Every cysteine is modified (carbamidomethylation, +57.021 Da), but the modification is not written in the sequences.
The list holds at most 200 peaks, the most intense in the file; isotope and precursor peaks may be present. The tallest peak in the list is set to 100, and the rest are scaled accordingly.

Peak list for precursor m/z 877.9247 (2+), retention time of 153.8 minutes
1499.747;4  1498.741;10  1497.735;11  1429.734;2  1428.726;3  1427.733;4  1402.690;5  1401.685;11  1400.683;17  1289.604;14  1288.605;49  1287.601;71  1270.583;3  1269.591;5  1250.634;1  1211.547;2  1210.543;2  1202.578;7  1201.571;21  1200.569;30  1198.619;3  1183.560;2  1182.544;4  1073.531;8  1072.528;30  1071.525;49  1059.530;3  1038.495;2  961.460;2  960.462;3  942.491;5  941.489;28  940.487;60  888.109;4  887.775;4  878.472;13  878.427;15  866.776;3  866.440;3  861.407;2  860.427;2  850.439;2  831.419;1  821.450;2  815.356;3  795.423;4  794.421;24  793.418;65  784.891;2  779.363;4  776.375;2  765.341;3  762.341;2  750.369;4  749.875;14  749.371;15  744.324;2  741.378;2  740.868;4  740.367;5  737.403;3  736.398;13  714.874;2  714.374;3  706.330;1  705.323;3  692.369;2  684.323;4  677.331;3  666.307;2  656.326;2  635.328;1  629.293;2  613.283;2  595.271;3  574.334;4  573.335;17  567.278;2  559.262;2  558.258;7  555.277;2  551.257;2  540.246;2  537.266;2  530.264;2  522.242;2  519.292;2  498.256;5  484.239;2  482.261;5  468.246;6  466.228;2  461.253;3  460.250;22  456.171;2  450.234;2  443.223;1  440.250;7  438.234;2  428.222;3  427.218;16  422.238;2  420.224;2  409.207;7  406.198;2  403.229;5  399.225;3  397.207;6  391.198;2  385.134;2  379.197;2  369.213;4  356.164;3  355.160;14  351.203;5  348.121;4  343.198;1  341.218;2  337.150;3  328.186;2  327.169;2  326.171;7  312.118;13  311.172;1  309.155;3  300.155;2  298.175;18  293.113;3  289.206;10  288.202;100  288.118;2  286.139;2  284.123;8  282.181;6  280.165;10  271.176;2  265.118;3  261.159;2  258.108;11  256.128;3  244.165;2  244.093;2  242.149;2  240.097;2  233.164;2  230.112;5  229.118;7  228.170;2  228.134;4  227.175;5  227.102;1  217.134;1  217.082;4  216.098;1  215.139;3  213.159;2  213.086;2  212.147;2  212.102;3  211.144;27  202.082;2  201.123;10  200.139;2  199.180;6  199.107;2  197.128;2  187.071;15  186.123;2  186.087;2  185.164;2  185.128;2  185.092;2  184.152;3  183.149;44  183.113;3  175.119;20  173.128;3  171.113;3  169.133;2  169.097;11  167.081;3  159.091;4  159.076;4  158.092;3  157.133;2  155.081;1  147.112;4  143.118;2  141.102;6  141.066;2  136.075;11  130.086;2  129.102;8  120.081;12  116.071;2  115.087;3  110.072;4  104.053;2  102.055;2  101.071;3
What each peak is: 175.119 = y1 +R, 288.202 = y2 +L, 403.229 = y3 +D, 460.250 = y4 +G, 573.335 = y5 +I, 736.398 = y6 +Y, 793.418 = y7 +G, 940.487 = y8 +F, 1071.525 = y9 +M, 1200.569 = y10 +E, 1287.601 = y11 +S, 1400.683 = y12 +L, 1497.735 = y13 +P, 749.371 = y13^2+, 784.891 = y14^2+ +A, 187.071 = b2 +AD, 258.108 = b3 +A, 355.160 = b4 +P, 468.246 = b5 +L, 555.277 = b6 +S, 684.323 = b7 +E, 815.356 = b8 +M, 158.092 = y1-NH3, 271.176 = y2-NH3, 443.223 = y4-NH3, 1269.591 = y11-H2O, 740.367 = y13-H2O^2+, 776.375 = y14-NH3^2+, 240.097 = b3-H2O, 337.150 = b4-H2O, 450.234 = b5-H2O, 537.266 = b6-H2O, 666.307 = b7-H2O, 159.076 = a2, 230.112 = a3, 440.250 = a5, 656.326 = a7, 141.102 = int(AP-CO), 143.118 = int(IG-CO), 169.097 = int(AP), 171.113 = int(IG), 173.128 = int(LS-CO), 183.113 = int(LS-H2O), 183.149 = int(PL-CO), 201.123 = int(LS), 211.144 = int(PL), 217.082 = int(SE), 229.118 = int(DL), 280.165 = int(PLS-H2O), 282.181 = int(APL), 284.123 = int(DAP), 286.139 = int(IGD), 298.175 = int(PLS), 348.121 = int(SEM), 369.213 = int(APLS), 391.198 = int(GYIG), 397.207 = int(DAPL), 399.225 = int(IGDL), 427.218 = int(PLSE), 558.258 = int(PLSEM), 705.323 = int(PLSEMF), 102.055 = imm. E, 104.053 = imm. M, 120.081 = imm. F, 136.075 = imm. Y, 184.152 = int(PL-CO) iso1, 212.147 = int(PL) iso1, 289.206 = y2 iso1, 356.164 = b4 iso1, 428.222 = int(PLSE) iso1, 461.253 = y4 iso1, 559.262 = int(PLSEM) iso1, 574.334 = y5 iso1, 706.330 = int(PLSEMF) iso1, 737.403 = y6 iso1, 740.868 = y13-H2O^2+ iso1, 749.875 = y13^2+ iso1, 794.421 = y7 iso1, 795.423 = y7 iso2, 941.489 = y8 iso1, 942.491 = y8 iso2, 1072.528 = y9 iso1, 1073.531 = y9 iso2, 1201.571 = y10 iso1, 1202.578 = y10 iso2, 1288.605 = y11 iso1, 1289.604 = y11 iso2, 1401.685 = y12 iso1, 1402.690 = y12 iso2, 1498.741 = y13 iso1, 1499.747 = y13 iso2
Sequence: ADAPLSEMFGYIGDLR
Estimated confidence: high
Modifications: none | Theoretical neutral mass: 1753.8345 Da | Error: +0.2 ppm | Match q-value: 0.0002

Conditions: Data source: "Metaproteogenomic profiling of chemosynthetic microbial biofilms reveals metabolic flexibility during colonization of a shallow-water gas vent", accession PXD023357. Sample conditions: organism: microbial mat metagenome (Epsilon- and Gammaproteobacteria); material: filamentous microbial biofilm; setting: shallow-water marine gas vent, about 3 m depth; extract: total protein, Laemmli buffer and urea, in-gel trypsin digest; method: label-free nanoLC-MS/MS, C18, Q Exactive HF, data-dependent acquisition. The proteins were cleaved with trypsin.